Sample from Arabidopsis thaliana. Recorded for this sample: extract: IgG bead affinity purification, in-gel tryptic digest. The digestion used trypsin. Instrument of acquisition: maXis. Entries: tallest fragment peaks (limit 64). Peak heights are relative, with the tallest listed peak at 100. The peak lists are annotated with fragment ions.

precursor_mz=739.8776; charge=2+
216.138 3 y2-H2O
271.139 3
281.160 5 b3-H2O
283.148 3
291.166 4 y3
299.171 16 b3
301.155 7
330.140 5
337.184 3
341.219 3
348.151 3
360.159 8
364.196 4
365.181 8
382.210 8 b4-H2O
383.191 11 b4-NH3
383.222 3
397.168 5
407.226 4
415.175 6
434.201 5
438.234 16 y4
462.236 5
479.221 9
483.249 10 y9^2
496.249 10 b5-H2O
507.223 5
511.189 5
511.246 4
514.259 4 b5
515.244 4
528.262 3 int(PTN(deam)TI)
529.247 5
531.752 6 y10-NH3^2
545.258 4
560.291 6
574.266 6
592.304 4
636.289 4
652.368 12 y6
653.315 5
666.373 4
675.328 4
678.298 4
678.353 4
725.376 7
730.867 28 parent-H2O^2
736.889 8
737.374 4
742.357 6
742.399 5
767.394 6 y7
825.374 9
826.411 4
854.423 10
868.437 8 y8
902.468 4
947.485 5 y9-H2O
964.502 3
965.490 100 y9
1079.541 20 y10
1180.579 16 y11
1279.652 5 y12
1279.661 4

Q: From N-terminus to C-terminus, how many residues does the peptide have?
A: It contains 14 residues.

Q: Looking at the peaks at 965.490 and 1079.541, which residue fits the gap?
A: Between the peaks lies a gap of 114.051, matching asparagine (N), for which the residue mass is 114.043.

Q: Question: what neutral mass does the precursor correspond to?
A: 1477.741 Da [(m/z − 1.00728) × 2].

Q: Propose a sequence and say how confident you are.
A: QAVTNPTN(deam)TIFGSK [0.98]